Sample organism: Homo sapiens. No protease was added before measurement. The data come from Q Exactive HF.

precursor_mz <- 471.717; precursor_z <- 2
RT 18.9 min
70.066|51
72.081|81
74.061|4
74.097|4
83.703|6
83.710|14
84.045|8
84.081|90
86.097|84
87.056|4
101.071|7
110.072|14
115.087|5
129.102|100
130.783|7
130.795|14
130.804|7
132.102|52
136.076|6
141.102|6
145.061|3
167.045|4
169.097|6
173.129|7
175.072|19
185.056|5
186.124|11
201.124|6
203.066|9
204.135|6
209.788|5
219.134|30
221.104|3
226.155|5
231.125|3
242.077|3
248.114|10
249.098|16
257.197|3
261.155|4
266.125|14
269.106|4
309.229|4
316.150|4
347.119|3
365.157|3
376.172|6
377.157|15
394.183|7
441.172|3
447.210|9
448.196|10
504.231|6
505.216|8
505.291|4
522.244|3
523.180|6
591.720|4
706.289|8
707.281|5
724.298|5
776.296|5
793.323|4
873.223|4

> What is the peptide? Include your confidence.
QHQAGSDSL
Probability correct: 0.99
Not ruled out: n/a

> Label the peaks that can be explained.
132.102 -> y1 +L, 219.134 -> y2 +S, 266.125 -> b2 +QH, 394.183 -> b3 +Q, 522.244 -> b5 +AG, 724.298 -> b7 +SD, 201.124 -> y2-H2O, 316.150 -> y3-H2O, 248.114 -> b2-H2O, 249.098 -> b2-NH3, 376.172 -> b3-H2O, 377.157 -> b3-NH3, 447.210 -> b4-H2O, 448.196 -> b4-NH3, 504.231 -> b5-H2O, 505.216 -> b5-NH3, 706.289 -> b7-H2O, 707.281 -> b7-NH3, 793.323 -> b8-H2O, 101.071 -> a1, 347.119 -> int. GSDS, 84.045 -> imm Q-NH3, 86.097 -> imm L/I, 110.072 -> imm H

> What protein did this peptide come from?
CCR4-NOT transcription complex subunit 7 (CNOT7, Q9UIV1), residues 224 to 232; number of other genes with the same peptide: 1.